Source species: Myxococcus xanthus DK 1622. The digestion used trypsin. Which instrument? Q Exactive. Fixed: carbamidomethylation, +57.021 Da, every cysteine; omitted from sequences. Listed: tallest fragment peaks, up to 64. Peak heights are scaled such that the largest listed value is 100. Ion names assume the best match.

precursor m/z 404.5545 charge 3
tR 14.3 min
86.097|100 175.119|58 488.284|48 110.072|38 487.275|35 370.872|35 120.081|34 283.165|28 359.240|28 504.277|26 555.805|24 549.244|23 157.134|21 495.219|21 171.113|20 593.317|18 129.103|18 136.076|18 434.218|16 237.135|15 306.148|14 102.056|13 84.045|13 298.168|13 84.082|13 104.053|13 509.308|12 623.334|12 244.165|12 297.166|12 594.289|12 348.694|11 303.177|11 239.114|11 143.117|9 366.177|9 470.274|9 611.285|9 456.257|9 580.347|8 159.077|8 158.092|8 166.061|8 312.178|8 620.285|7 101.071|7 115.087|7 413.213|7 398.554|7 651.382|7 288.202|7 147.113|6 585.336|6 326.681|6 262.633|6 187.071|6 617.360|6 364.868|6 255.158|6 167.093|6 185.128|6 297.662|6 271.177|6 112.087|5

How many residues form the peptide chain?
Residues: 10.

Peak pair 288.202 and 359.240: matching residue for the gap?
The interval measures 71.038 and matches alanine (A), residue mass 71.037.

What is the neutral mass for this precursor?
M = (m/z − 1.00728) × 3 = 1210.642 Da.

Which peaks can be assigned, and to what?
* 175.119 = y1+
* 288.202 = y2+
* 359.240 = y3+
* 488.284 = y4+
* 487.275 = y8++
* 555.805 = y9++
* 370.872 = y9+++
* 239.114 = b2+
* 262.633 = b4++
* 611.285 = b5+
* 306.148 = b5++
* 158.092 = y1-NH3+
* 271.177 = y2-NH3+
* 470.274 = y4-H2O+
* 398.554 = parent-H2O+++
* 157.134 = internal AL-CO
* 185.128 = internal AL
* 84.045 = immonium E-H2O
* 86.097 = immonium L/I
* 102.056 = immonium E
* 110.072 = immonium H
* 112.087 = immonium R-NH3

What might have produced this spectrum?
THRESIEALR (99%)
Looks chimeric with: VHEEVADMQR, 3+, precursor 405.19. Ions: b2+ 237.135, y2+ 303.177, b3+ 366.177, y3+ 434.218, b4+ 495.219, y4+ 549.244, b5+ 594.289, y5+ 620.285